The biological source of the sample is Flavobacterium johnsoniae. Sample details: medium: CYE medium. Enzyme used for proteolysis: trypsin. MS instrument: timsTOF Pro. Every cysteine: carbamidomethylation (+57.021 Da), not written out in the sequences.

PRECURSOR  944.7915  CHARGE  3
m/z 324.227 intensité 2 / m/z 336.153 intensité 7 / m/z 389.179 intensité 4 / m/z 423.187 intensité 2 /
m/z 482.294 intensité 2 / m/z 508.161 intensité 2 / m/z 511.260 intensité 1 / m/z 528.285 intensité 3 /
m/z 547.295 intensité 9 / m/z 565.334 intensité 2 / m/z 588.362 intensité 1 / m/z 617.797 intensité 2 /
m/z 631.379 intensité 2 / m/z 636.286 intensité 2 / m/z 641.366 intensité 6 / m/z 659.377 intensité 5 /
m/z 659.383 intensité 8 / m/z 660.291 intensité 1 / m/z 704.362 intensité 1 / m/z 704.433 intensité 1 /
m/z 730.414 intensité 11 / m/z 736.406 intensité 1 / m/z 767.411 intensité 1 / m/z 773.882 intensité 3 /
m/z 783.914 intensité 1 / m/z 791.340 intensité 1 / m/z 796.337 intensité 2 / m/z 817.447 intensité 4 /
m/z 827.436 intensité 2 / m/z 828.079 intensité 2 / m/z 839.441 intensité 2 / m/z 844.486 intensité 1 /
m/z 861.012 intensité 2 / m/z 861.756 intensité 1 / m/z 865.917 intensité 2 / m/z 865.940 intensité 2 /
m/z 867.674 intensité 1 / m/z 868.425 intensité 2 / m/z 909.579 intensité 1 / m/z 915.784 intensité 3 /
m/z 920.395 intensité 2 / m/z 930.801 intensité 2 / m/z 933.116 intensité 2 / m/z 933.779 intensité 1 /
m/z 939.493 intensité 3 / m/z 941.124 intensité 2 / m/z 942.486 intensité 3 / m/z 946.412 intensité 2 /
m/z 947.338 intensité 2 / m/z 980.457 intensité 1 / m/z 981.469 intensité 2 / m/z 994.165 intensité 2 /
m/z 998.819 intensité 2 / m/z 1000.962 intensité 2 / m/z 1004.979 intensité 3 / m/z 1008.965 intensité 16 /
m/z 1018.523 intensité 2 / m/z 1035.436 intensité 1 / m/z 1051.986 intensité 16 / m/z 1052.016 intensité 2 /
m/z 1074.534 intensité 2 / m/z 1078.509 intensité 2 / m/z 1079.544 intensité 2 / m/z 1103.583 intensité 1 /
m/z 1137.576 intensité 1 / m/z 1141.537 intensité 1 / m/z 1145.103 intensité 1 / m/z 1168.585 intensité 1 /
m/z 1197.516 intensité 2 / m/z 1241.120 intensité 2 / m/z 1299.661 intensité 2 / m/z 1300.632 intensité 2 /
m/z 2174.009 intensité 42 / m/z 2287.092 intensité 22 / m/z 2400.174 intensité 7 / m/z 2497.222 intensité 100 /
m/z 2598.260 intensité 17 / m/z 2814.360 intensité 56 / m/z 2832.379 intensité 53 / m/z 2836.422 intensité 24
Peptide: AYTPIIASGNNANVLHYIENNQQCK
Estimated confidence: 90%
Competing matches: none close
Mods: only the fixed ones; Molecular formula: C122H190N36O40S; Calculated mass: 2831.3661 Da; Precursor mass error: -4.7 ppm; Backbone bonds with an ion: 10 of 24; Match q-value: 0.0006
Matched peaks:
- internal-PII, 324.227
- b3, 336.153
- internal-PIIAS, 482.294
- b5-H2O, 528.285
- a6, 631.379
- b6-H2O, 641.366
- b6, 659.377
- b7, 730.414
- y6, 791.340
- b8, 817.447
- y14++, 865.917
- y7, 920.395
- y18++, 1051.986
- y19-H2O++, 1078.509
- y19, 2174.009
- y20, 2287.092
- y21, 2400.174
- y22, 2497.222
- y23, 2598.260
- prec, 2832.379